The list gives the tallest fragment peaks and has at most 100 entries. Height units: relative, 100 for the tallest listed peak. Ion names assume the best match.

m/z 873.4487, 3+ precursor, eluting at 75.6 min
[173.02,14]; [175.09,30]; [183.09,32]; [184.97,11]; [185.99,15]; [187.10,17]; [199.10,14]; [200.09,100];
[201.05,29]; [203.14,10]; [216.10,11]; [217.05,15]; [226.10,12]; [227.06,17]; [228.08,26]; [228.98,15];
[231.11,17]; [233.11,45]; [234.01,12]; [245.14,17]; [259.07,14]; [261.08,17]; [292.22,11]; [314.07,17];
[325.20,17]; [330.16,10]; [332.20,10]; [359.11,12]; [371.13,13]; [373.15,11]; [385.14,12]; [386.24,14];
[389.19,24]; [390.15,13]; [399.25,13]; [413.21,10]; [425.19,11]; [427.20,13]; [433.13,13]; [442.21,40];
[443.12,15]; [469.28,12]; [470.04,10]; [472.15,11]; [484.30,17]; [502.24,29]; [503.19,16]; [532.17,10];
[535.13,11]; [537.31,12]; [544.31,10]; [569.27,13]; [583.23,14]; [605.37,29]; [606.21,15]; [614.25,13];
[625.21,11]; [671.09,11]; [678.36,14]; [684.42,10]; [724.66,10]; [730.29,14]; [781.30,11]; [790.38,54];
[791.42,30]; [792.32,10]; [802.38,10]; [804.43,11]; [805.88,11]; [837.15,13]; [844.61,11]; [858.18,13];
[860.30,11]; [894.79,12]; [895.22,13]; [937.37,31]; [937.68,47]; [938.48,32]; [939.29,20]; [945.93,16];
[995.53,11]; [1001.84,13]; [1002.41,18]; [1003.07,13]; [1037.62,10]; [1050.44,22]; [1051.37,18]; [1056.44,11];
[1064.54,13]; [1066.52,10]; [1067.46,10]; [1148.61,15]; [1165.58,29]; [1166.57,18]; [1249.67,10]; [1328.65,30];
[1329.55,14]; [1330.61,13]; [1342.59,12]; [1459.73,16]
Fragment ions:
- 175.09: y1 +R
- 385.14: y3 +PI
- 442.21: y4 +G
- 605.37: y5 +Y
- 790.38: y7 +GK
- 937.68: y8 +F
- 1050.44: y9 +I
- 1165.58: y10 +D
- 583.23: y10^2
- 1328.65: y11 +Y
- 1459.73: y12 +M
- 730.29: y12^2
- 894.79: y15^2 +AEE
- 945.93: y16^2 +T
- 1066.52: y18^2 +KI
- 228.08: b2 +NL
- 325.20: b3 +P
- 425.19: y4-NH3
- 1148.61: y10-NH3
- 200.09: a2
- 1002.41: y17^2 or a9
- 443.12: y4 13C
- 606.21: y5 13C
- 791.42: y7 13C
- 1051.37: y9 13C
- 1166.57: y10 13C
- 1329.55: y11 13C
Sequence: NLPYKITAEEMYDIFGKYGPIR (confidence 0.99)
Elemental formula: C122H184N28O34S; Calculated monoisotopic mass: 2617.3250 Da; Precursor error: -0.3 ppm; Intensity explained: 39%; Cleavages seen: 15 of 21; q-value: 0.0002; Species: Homo sapiens; Order not shown by the fragments: N1-L2, K5-I6, A8-E10, G16-K17, P20-I21

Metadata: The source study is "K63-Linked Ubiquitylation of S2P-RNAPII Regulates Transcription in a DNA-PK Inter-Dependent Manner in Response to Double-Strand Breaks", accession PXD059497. This one is from Homo sapiens. Recorded for this sample: strain: U2OS; material: cell lysate immunoprecipitate; treatment: untreated control; antibody: control IgG; extract: immunoprecipitation, on-bead digestion. For digestion, trypsin was used. The measurements used Orbitrap Fusion Lumos as the mass spectrometer and HCD for fragmentation. MS2 resolution: low (0.5 m/z tolerance).